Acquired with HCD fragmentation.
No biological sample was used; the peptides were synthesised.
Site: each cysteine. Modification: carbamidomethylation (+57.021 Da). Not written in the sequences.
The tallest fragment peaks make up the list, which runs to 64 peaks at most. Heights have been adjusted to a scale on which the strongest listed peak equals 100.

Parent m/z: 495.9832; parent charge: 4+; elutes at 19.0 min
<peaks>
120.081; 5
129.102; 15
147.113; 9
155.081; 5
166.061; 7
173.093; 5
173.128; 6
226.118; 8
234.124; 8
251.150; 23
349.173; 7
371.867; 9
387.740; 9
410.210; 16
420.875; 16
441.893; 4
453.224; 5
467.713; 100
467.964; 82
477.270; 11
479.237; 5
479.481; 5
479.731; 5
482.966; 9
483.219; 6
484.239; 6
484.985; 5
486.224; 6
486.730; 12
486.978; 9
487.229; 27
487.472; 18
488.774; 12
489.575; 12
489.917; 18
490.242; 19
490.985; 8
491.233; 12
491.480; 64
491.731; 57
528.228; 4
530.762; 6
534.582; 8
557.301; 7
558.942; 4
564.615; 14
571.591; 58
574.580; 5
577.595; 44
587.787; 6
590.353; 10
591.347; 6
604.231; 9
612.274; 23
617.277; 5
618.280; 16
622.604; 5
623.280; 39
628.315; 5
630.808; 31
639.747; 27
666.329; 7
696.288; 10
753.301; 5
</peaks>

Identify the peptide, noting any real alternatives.
IHEDEEDHSDAILKSDK 99%

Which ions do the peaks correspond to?
y(1) at 147.113, y(3) at 349.173, y(4) at 477.270, y(5) at 590.353, y(7)++ at 387.740, y(9)++ at 488.774, y(10)++ at 557.301, y(10)+++ at 371.867, y(11)+++ at 410.210, y(12)+++ at 453.224, y(14)+++ at 534.582, y(15)+++ at 577.595, y(16)+++ at 623.280, y(16)++++ at 467.713, b(2) at 251.150, b(6) at 753.301, b(10)++ at 604.231, b(11)++ at 639.747, b(12)++ at 696.288, b(16)+++ at 612.274, y(1)-H2O at 129.102, precursor-H2O++++ at 491.480, precursor-NH3++++ at 491.731, y(16)++++ M+1 at 467.964